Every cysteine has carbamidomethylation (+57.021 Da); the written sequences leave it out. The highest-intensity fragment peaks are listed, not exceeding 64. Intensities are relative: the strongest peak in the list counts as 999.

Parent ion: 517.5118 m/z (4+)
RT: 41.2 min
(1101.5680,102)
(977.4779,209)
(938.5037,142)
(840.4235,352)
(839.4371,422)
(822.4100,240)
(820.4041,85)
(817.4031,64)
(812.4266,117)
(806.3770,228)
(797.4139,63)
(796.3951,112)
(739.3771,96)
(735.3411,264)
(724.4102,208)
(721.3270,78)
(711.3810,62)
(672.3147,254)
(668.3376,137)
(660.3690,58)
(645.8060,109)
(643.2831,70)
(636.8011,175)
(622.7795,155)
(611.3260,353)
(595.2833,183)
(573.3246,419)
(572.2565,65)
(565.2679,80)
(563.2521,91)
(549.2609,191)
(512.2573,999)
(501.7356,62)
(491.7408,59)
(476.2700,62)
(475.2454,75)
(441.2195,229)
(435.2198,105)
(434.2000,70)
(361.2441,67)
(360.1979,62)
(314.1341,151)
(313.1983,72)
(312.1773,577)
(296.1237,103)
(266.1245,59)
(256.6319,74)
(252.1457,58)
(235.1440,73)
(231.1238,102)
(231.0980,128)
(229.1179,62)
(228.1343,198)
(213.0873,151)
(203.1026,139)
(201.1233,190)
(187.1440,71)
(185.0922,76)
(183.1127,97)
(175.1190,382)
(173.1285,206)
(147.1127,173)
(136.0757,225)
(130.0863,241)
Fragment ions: 175.1190 -> y1 +R, 312.1773 -> y2 +H, 441.2195 -> y3 +E, 512.2573 -> y4 +A, 256.6319 -> y4^2+, 611.3260 -> y5 +V, 724.4102 -> y6 +L, 839.4371 -> y7 +D, 938.5037 -> y8 +V, 1101.5680 -> y9 +Y, 201.1233 -> b2 +VT, 565.2679 -> b9^2+, 672.3147 -> b11^2+ +VD, 822.4100 -> y7-NH3, 739.3771 -> y12-NH3^2+, 796.3951 -> y13-NH3^2+, 183.1127 -> b2-H2O, 173.1285 -> a2, 203.1026 -> internal TE-CO, 213.0873 -> internal TE-H2O, 229.1179 -> internal DL, 231.0980 -> internal TE, 266.1245 -> internal HQ, 136.0757 -> immonium Y
ID: VTEENKHQYVDLVAEHR
Conf.: 0.99
Elemental formula: C89H139N27O30 | Calculated mass: 2066.0181 Da | Precursor mass error: -0.0 ppm | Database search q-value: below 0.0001 | Measured neutral mass: 2066.018 Da
Probable co-eluting peptide: GGLAWNSSNK (2+, m/z 517.26): 147.1127 -> y1, 228.1343 -> b3, 435.2198 -> y4, 549.2609 -> y5, 735.3411 -> y6, 806.3770 -> y7

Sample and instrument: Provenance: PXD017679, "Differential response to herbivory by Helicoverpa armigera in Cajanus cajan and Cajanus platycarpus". organism=Cajanus cajan. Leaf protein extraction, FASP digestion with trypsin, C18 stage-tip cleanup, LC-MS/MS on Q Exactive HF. Sample conditions: material: leaf. The proteins were cleaved with trypsin. The spectra were recorded on Q Exactive HF.